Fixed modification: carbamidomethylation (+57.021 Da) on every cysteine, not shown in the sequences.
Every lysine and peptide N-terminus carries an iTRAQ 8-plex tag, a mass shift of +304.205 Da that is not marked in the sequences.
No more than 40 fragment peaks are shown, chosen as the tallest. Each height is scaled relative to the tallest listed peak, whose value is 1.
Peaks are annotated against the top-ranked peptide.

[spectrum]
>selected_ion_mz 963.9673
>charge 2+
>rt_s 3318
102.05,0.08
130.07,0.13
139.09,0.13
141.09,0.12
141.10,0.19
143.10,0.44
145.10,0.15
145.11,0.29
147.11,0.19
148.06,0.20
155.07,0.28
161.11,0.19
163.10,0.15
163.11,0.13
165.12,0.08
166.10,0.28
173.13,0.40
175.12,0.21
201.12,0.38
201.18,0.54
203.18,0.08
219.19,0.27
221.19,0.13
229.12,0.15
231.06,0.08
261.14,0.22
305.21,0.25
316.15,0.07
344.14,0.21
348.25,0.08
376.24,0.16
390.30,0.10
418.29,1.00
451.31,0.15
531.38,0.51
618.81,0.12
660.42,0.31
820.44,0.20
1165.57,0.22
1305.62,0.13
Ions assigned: y1 +E 148.06, y2 +L 261.14, b1 +I 418.29, b2 +I 531.38, b3 +E 660.42, b4 +C 820.44, b8 1165.57, b10-H2O 1305.62, a1 390.30, internal-SID 316.15, internal-IDD 344.14, immonium E 102.05, cleaved tag 305.21
Interpretation: IIECSSGNASIDDLE
Confidence: 99%
Chemical formula: C72[13C]7H131N20[15N]O32S
Calculated monoisotopic mass: 1925.9195 Da
Mass error: +0.3 ppm
Share of listed intensity explained: 39%
Backbone bonds with an ion: 7 of 14
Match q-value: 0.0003
Protein match: LD34461p (Tom20, Q95RF6)
Residues: 157-171
Neutral mass: 1925.920 Da
Residues whose order the peaks leave open: S5-N8, A9-D13

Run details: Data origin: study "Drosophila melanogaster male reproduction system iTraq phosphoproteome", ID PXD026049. Biological source: Drosophila melanogaster. Enzymatic digestion was performed using trypsin. Mass spectrometer Q Exactive HF, fragmentation HCD.